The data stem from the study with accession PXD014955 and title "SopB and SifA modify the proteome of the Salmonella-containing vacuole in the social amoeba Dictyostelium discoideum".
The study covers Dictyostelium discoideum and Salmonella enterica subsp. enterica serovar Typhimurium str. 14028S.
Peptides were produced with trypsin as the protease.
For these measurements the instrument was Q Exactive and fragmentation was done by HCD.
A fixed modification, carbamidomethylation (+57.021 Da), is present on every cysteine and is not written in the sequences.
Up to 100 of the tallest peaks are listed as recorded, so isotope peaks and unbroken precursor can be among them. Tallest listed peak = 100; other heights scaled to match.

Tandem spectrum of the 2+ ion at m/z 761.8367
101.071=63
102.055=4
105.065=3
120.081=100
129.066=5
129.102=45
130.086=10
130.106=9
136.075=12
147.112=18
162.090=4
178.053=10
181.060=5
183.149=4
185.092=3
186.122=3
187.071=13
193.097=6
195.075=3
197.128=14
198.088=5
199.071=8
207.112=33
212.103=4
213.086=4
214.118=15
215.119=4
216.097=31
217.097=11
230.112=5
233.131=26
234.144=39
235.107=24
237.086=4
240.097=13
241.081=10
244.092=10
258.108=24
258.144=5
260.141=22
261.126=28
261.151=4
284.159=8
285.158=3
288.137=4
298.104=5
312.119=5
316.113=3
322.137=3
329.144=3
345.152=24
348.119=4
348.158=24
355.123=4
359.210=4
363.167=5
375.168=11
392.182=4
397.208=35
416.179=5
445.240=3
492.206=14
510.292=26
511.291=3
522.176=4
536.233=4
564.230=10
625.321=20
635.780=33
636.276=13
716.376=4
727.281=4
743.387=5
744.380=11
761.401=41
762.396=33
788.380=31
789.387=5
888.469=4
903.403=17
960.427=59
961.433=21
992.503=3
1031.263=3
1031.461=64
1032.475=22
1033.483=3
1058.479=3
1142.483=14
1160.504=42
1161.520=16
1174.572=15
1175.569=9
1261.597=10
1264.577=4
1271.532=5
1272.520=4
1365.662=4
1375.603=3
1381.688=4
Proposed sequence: FSQEAGDYDLYSK
Assignment confidence: 99%
Chemical formula: C68H95N15O25
Calculated mass: 1521.6624 Da
Mass error: -2.3 ppm
Share of listed intensity explained: 65%
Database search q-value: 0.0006
Protein: Uncharacterized protein (DDB_G0281909, Q54T96)
Protein positions: 121-133
Species: Dictyostelium discoideum
Residues the ladder does not order: none
What each peak is: 120.08 imm(F), 1031.46 y_9, 101.07 imm(Q), 960.43 y_8, 129.10 y_1-H2O, 1160.50 y_10, 234.14 y_2, 397.21 y_3, 635.78 y_11-H2O^2, 207.11 a_2, 216.10 int. SQ, 788.38 y_6, 510.29 y_4, 258.11 int. QE, 235.11 b_2, 345.15 b_3-H2O, 961.43 y_8 isotope, 625.32 y_5, 147.11 y_1, 903.40 y_7, 492.21 b_4, 1142.48 y_10-H2O, 240.10 int. QE-H2O, 636.28 y_11-H2O^2 isotope, 136.08 imm(Y), 217.10 b_2-H2O, 244.09 int. AGD, 130.09 y_1-NH3, 130.11 y_1-H2O isotope, 230.11 int. QE-CO, 1271.53 b_11-H2O, 198.09 int. SQ-H2O, 416.18 int. SQEA, 789.39 y_6 isotope, 363.17 b_3, 129.07 int. AG, 1272.52 b_11-NH3, 102.06 imm(E), 392.18 int. YDL, 1375.60 y_12, 511.29 y_4 isotope, 329.14 int. QEA